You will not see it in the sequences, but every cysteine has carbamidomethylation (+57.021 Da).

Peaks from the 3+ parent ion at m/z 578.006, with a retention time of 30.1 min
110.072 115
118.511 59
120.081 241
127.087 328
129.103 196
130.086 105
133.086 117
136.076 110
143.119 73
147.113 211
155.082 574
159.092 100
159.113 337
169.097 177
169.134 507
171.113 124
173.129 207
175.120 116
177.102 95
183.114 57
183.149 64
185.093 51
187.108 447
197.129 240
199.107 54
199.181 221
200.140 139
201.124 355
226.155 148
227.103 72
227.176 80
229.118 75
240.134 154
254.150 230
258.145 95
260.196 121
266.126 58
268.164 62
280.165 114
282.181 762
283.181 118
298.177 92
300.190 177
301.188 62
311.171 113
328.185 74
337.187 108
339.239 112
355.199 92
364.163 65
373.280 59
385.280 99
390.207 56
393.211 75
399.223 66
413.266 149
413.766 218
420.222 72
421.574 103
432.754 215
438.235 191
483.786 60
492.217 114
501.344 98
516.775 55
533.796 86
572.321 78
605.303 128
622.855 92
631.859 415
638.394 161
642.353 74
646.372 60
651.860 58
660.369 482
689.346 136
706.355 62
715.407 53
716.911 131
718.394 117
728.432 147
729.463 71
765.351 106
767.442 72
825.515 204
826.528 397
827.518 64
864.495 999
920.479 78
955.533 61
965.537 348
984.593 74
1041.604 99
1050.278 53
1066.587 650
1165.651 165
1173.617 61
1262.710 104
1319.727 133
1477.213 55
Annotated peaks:
- 147.113: y1+
- 260.196: y2+
- 373.280: y3+
- 501.344: y4+
- 638.394: y5+
- 767.442: y6+
- 864.495: y7+
- 432.754: y7++
- 965.537: y8+
- 1066.587: y9+
- 533.796: y9++
- 1165.651: y10+
- 1262.710: y11+
- 631.859: y11++
- 1319.727: y12+
- 660.369: y12++
- 716.911: y13++
- 187.108: b2+
- 300.190: b3+
- 129.103: y1-H2O+
- 130.086: y1-NH3+
- 622.855: y11-H2O++
- 651.860: y12-NH3++
- 169.097: b2-H2O+
- 282.181: b3-H2O+
- 159.113: a2+
- 572.321: p-NH3+++
- 127.087: internal-GP-CO
- 143.119: internal-LG-CO
- 155.082: internal-GP
- 169.134: internal-PV-CO
- 171.113: internal-LG
- 173.129: internal-SL-CO
- 183.114: internal-SL-H2O
- 197.129: internal-PV
- 199.107: internal-TP
- 199.181: internal-LL-CO
- 201.124: internal-SL
- 227.103: internal-PE
- 227.176: internal-LL
- 254.150: internal-GPV
- 266.126: internal-HQ
- 268.164: internal-LGP
- 280.165: internal-PVT-H2O
- 298.177: internal-PVT
- 355.199: internal-GPVT
- 364.163: internal-PEH
- 399.223: internal-PVTT
- 492.217: internal-PEHQ
- 605.303: internal-PEHQL
- 110.072: imm. H
Best match: VSLLGPVTTPEHQLLK
Conf.: 99%
Next best: none found
Modifications: none
Share of listed intensity explained: 68%
Cleavages seen: 14 of 15
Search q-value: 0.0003
Organism: Homo sapiens
Observed mass: 1730.996 Da

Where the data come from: Origin (species): Homo sapiens. Recorded for this sample: strain: HEK293; material: cultured cells; genotype: expressing SELENON R189* nonsense variant (FLAG-tagged); treatment: sodium selenite; dose: 1 µM; extract: whole-cell lysate, gel-separated. Digestion was done with trypsin. Precursors were fragmented using HCD; instrument: Q Exactive.